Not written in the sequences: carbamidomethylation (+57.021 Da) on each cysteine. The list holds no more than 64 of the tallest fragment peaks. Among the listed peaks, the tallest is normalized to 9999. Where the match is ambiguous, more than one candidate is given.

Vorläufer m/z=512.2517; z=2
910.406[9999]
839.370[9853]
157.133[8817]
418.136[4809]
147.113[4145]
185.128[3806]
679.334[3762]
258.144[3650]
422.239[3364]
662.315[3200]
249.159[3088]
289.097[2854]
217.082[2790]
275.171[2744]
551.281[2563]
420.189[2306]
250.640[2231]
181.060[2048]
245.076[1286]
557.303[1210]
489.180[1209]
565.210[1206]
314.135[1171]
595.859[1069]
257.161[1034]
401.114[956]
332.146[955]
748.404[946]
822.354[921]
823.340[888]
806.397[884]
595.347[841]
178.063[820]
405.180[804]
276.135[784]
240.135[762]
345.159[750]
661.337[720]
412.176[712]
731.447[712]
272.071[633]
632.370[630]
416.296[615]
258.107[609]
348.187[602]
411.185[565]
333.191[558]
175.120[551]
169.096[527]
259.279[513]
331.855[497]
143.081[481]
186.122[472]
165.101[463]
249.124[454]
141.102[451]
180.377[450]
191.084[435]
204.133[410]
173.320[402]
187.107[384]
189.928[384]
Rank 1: LACQEFQK
Conf.: high, 99%
Chemical formula: C44H70N12O14S | Precursor error: +3.3 ppm | Intensity explained: 66% | Cleavages seen: 7 of 7 | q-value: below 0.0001 | Protein match: Uncharacterized protein (B9G79_00900, A0A1Z3NCZ7) | Location: 85-92 | Organism: Bdellovibrio bacteriovorus
Explained peaks: 147.11: y1, 157.13: a2, 185.13: b2, 257.16: y2-H2O, 258.11: int QE, 258.14: y2-NH3, 275.17: y2, 276.14: int FQ, 289.10: int CQ, 345.16: b3, 411.19: y6-H2O++, 418.14: int CQE, 420.19: y6++, 422.24: y3, 551.28: y4, 565.21: int CQEF, 662.32: y5-NH3, 679.33: y5, 839.37: y6, 910.41: y7

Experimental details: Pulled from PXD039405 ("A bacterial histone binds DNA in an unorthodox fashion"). The sample: organism: Bdellovibrio bacteriovorus; material: cells; extract: whole cell extract; method: Q Exactive, HCD, 120 min gradient. Digestion protease: trypsin. Acquired with HCD fragmentation.